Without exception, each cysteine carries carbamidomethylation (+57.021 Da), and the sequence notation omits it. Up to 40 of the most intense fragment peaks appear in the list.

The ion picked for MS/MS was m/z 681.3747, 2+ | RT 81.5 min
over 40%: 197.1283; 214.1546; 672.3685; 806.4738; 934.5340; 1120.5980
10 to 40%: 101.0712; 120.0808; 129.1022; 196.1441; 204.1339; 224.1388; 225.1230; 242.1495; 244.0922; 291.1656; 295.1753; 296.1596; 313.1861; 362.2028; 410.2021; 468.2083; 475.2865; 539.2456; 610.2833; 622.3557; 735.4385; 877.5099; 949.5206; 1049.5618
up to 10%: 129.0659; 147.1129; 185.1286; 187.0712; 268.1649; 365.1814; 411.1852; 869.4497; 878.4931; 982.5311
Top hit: QLADGAALFLASGK, 0.99
PTMs: none; Chemical formula: C61H100N16O19; Calculated monoisotopic mass: 1360.7351 Da; Error: -0.2 ppm; Bond coverage: 12 of 13; Observed mass: 1360.735 Da
Peak identities: p-18^2 672.3685 | a2 214.1546 | y12 1120.5980 | y8 806.4738 | y10 934.5340 | y11 1049.5618 | y4 362.2028 | y3 291.1656 | y6 622.3557 | b2 242.1495 | b3 313.1861 | y7 735.4385 | y5 475.2865 | b5-17 468.2083 | b2-18 224.1388 | internal-ADG 244.0922 | a1 101.0712 | b4-18 410.2021 | b3-17 296.1596 | y9 877.5099 | y2 204.1339 | b6-17 539.2456 | b2-17 225.1230 | y1-18 129.1022 | b7-17 610.2833 | imm F 120.0808 | b3-18 295.1753 | y1 147.1129 | internal-GA 129.0659 | b9-18 869.4497 | b4-17 411.1852 | internal-AD 187.0712 | b10-18 982.5311 | internal-LA 185.1286

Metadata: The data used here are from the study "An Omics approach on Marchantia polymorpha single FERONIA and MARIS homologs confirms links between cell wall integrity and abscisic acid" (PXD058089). The origin of the sample is Marchantia polymorpha. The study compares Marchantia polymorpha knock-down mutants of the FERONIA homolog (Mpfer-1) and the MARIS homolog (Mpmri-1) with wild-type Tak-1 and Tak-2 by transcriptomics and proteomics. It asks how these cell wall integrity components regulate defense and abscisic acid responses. The sample: run type: fraction series; material: thallus with rhizoids; pooled conditions: Tak-1, Tak-2, Mpfer-1, Mpmri-1; extract: strong cation exchange fractionation; fraction: SCX fraction 7. The proteins underwent trypsin digestion. Instrument used: Q Exactive Plus. Fragmentation used: HCD.